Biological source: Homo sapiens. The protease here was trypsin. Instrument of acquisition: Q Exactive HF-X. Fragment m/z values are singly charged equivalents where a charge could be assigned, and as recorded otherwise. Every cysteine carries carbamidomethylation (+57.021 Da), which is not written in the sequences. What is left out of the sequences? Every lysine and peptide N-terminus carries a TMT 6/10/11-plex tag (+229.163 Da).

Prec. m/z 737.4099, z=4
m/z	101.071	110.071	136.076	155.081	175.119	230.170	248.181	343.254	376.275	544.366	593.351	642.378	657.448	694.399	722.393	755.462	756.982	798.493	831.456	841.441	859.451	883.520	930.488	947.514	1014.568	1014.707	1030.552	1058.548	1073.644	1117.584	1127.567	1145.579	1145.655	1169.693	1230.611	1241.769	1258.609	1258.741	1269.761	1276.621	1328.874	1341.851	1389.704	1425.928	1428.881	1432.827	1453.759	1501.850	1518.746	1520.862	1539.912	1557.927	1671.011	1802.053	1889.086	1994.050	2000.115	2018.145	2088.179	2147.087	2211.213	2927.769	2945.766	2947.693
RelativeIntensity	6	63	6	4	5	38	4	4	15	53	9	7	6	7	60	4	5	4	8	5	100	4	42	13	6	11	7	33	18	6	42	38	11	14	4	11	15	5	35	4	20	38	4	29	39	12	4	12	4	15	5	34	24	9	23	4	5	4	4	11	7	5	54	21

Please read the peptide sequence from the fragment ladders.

A precursor at m/z 737.4099 with charge 4+ means a neutral mass of 2945.610 Da.

y-ion series, C-terminus onward, starting at 19.018 (water plus a proton):
y1 376.275: +357.257 = K(+229.16)
y3 544.366: +168.091 = a gap (could be A + P, in either order)
y4 657.448: +113.082 = L/I
y5 1014.707: +357.259 = K(+229.16)
y(n) 1341.851: +327.144 = an open gap
y(n) 1428.881: +87.030 = S
y(n) 1557.927: +129.046 = E
y(n) 1671.011: +113.084 = L/I
y(n) 1802.053: +131.042 = M
y(n) 1889.086: +87.033 = S
y(n) 2088.179: +199.093 = a gap (could be A + Q, in either order)
Subtracting the last y ion from MH+: 858.44 = an open gap

The b ions, taken from the N-terminus, build up from a proton (1.007):
b1 343.254: +342.247 = L/I with the terminal +229.16
b3 593.351: +250.097 = a gap (could be S + Y, in either order)
b4 722.393: +129.042 = E
b5 859.451: +137.058 = H
b6 930.488: +71.037 = A
b7 1058.548: +128.060 = Q
b8 1145.579: +87.031 = S
b9 1276.621: +131.042 = M
b10 1389.704: +113.083 = L/I
b11 1518.746: +129.042 = E

Combined: L[gap 250.097]EHAQSMLES[gap 327.144]KL[gap 168.091]K. These steps give only the mass of each gap. L = Leu or Ile.

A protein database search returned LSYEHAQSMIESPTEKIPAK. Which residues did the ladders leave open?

Gap 250.097 -> SY (250.095)
Gap 327.144 -> PTE (327.143)
Gap 168.091 -> PA (168.090)
Calculated mass 2945.614 Da; observed 2945.610 Da.

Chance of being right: 0.99
Peak labels:
101.071: imm Q
110.071: imm H
136.076: imm Y
230.170: intact tag
343.254: b(1)
376.275: y(1)
544.366: y(3)
593.351: b(3)
657.448: y(4)
694.399: a(4)
722.393: b(4)
798.493: int PTEKI
831.456: a(5)
841.441: b(5)-H2O
859.451: b(5)
930.488: b(6)
1014.707: y(5)
1030.552: a(7)
1058.548: b(7)
1117.584: a(8)
1127.567: b(8)-H2O
1145.579: b(8)
1258.609: b(9)-H2O
1276.621: b(9)
1341.851: y(8)
1389.704: b(10)
1428.881: y(9)
1518.746: b(11)
1539.912: y(10)-H2O
1557.927: y(10)
1671.011: y(11)
1802.053: y(12)
1889.086: y(13)
2000.115: y(14)-NH3
2088.179: y(15)